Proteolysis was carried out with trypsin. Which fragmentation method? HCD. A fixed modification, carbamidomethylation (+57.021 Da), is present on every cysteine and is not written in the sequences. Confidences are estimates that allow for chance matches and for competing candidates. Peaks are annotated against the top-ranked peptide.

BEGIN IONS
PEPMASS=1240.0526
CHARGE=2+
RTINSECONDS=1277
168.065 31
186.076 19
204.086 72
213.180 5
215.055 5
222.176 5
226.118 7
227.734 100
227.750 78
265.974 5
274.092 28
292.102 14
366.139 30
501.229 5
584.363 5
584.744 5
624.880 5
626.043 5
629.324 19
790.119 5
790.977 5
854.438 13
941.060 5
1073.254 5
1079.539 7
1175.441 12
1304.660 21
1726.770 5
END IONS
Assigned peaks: 629.324 [y6], 854.438 [y8 +PQ], 1079.539 [y10 +PQ], 1304.660 [y12 +PQ], 1175.441 [b12]
Hits:
#1 DGGGENTDTEAQPQPQPQPPSSNK, 60%